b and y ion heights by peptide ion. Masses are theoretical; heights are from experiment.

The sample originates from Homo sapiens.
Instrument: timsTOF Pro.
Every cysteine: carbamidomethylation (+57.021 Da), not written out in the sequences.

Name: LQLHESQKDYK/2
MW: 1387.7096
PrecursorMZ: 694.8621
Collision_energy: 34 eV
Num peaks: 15
242.150 81 b2
310.176 56 y2
355.234 66 b3
425.203 100 y3
492.293 40 b4
621.336 12 b5
681.357 12 y5
768.389 97 y6
836.426 89 b7
897.431 40 y7
1034.490 48 y8
1079.548 33 b9
1147.574 40 y9
1242.611 26 b10
1275.633 30 y10

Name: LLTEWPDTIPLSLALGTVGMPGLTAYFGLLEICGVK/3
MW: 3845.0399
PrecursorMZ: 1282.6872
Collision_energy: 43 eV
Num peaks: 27
457.266 67 b4
463.233 54 y4
576.317 29 y5
643.345 9 b5
705.360 57 y6
740.398 12 b6
818.444 9 y7
869.466 100 y16 2+
931.528 19 y8
934.986 44 y17 2+
956.472 14 b8
963.497 59 y18 2+
988.550 40 y9
1013.031 60 y19 2+
1063.555 63 y20 2+
1069.556 58 b9
1092.066 47 y21 2+
1135.618 9 y10
1298.681 80 y11
1366.725 10 b12
1369.718 53 y12
1389.253 31 y27 2+
1470.766 32 y13
1479.809 50 b13
1550.846 21 b14
1602.358 41 y31 2+
1663.931 41 b15

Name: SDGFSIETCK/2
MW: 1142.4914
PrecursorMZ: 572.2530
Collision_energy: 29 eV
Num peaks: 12
203.066 44 b2
260.088 44 b3
307.143 50 y2
407.156 24 b4
408.191 60 y3
494.188 30 b5
537.234 72 y4
650.318 70 y5
737.350 100 y6
884.418 40 y7
941.440 33 y8
1056.467 17 y9